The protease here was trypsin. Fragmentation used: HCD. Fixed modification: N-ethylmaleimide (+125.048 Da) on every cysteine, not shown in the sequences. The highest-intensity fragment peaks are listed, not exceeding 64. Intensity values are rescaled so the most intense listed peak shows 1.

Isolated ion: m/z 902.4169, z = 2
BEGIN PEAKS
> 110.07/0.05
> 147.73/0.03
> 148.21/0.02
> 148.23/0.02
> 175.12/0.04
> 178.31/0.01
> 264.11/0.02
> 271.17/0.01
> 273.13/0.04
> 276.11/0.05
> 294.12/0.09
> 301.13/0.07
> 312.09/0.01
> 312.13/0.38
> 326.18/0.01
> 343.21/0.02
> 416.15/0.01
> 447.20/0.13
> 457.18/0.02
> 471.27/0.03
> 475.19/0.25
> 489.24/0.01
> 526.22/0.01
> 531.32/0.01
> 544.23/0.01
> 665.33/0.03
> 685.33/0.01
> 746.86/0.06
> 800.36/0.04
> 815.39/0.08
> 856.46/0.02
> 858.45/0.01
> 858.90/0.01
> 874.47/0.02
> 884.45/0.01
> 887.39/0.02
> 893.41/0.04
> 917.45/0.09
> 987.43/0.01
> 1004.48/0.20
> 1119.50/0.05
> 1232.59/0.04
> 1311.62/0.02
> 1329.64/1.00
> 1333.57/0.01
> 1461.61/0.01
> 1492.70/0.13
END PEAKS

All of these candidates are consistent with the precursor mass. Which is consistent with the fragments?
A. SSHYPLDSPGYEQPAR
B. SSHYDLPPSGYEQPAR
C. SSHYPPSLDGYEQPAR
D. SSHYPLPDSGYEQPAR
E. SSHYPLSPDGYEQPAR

A fits best. Matched b and y ions: 20 for A, 15 for B, 14 for C, 16 for D and 16 for E.

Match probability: 0.99
Annotation: 175.12 y1, 343.21 y3, 471.27 y4, 917.45 y8, 1004.48 y9, 1119.50 y10, 1232.59 y11, 1329.64 y12, 665.33 y12++, 1492.70 y13, 746.86 y13++, 815.39 y14++, 858.90 y15++, 312.13 b3, 475.19 b4, 685.33 b6, 800.36 b7, 887.39 b8, 1333.57 b12, 1461.61 b13, 1311.62 y12-H2O, 294.12 b3-H2O, 457.18 b4-H2O, 447.20 a4, 893.41 p-H2O++, 273.13 internal HY-CO, 301.13 internal HY, 489.24 internal YPLD, 110.07 imm. H